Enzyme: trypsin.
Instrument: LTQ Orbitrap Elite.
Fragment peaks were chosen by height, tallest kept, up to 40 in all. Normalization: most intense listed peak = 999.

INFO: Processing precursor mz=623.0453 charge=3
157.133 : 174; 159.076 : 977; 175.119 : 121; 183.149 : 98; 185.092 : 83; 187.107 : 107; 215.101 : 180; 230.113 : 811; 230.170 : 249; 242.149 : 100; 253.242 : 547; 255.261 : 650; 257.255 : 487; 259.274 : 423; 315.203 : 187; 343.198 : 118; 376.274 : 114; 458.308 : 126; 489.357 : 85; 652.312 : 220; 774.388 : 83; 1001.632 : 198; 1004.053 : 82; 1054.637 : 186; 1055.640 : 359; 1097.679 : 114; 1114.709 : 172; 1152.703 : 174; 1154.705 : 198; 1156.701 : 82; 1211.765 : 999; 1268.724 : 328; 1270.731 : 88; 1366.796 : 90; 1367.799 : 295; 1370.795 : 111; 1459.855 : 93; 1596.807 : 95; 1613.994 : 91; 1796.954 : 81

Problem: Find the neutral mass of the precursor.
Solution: 1866.114 Da; that is (m/z − 1.00728) times 3.

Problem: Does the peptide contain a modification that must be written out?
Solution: Yes, it is modified: a TMT 6/10/11-plex tag on K11.

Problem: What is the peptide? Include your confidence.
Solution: TGAIVDVPIGK(+229.16)EILGR, 99%

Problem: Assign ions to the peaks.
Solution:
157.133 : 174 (?); 159.076 : 977 (b(2)); 175.119 : 121 (y(1)); 183.149 : 98 (?); 185.092 : 83 (?); 187.107 : 107 (?); 215.101 : 180 (?); 230.113 : 811 (b(3)); 230.170 : 249 (whole tag); 242.149 : 100 (GAI internal); 253.242 : 547 (?); 255.261 : 650 (?); 257.255 : 487 (?); 259.274 : 423 (?); 315.203 : 187 (a(4)); 343.198 : 118 (b(4)); 376.274 : 114 (?); 458.308 : 126 (y(4)); 489.357 : 85 (?); 652.312 : 220 (?); 774.388 : 83 (?); 1001.632 : 198 (y(7)); 1004.053 : 82 (?); 1054.637 : 186 (?); 1055.640 : 359 (?); 1097.679 : 114 (y(8)-NH3); 1114.709 : 172 (y(8)); 1152.703 : 174 (?); 1154.705 : 198 (?); 1156.701 : 82 (?); 1211.765 : 999 (y(9)); 1268.724 : 328 (?); 1270.731 : 88 (?); 1366.796 : 90 (?); 1367.799 : 295 (?); 1370.795 : 111 (?); 1459.855 : 93 (?); 1596.807 : 95 (?); 1613.994 : 91 (?); 1796.954 : 81 (?)

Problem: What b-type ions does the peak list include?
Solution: b2, b3 and b4.

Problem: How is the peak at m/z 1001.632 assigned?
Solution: The ion y(7) gives the peak at m/z 1001.632; it corresponds to the last 7 residues (GKEILGR), charge 1+.

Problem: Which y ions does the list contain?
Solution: y1, y4, y7, y8 and y9.